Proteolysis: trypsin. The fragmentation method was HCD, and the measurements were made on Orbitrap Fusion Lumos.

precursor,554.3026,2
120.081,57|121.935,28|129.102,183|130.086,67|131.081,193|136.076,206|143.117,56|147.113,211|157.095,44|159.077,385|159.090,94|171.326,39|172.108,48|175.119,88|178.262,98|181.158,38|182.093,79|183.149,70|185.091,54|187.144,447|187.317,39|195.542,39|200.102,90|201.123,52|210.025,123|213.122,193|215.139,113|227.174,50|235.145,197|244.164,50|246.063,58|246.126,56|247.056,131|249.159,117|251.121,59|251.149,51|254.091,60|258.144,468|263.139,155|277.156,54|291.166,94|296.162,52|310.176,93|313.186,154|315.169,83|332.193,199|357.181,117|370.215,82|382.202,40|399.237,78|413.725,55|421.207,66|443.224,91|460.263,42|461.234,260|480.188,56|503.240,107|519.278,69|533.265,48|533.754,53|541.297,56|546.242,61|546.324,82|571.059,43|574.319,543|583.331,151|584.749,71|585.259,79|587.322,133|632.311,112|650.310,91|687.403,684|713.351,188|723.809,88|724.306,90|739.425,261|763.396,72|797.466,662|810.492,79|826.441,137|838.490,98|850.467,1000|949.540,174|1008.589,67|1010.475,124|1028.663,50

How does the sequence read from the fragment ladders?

Precursor m/z 554.3026, charge 2+, neutral mass 1106.591 Da.

y series, read from the C-terminus, beginning at water plus a proton (19.018):
y1 147.113: +128.095 = K
y3 332.193: +185.080 = tentatively A + N, or G + Q, order unknown
y4 461.234: +129.041 = E
y5 574.319: +113.085 = L/I
y6 687.403: +113.084 = L/I
y7 850.467: +163.064 = Y
y8 949.540: +99.073 = V
Remaining mass between the last y ion and MH+: 158.06 = tentatively A + S, or G + T, order unknown

b fragments, read from the N-terminus, starting with one proton (1.007):
b2 159.077: +158.070 = tentatively A + S, or G + T, order unknown
b3 258.144: +99.067 = V
b4 421.207: +163.063 = Y

Partial sequence: <158.070>VYLLE<185.080>K. I and L are not distinguished.

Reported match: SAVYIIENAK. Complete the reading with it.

- SA: calculated 158.069, observed 158.070
- NA: calculated 185.080, observed 185.080
The whole peptide comes to 1106.597 Da, against 1106.591 measured.

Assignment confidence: confident, 99%
Labelled peaks:
129.102	y1-H2O
130.086	y1-NH3
131.081	a2
136.076	imm. Y
147.113	y1
159.077	b2
201.123	y2-NH3
227.174	int II
235.145	int VY-CO
249.159	int YI-CO
258.144	b3
263.139	int VY
277.156	int YI
315.169	y3-NH3
332.193	y3
421.207	b4
443.224	y4-H2O
461.234	y4
519.278	int YIIE
574.319	y5
687.403	y6
850.467	y7
949.540	y8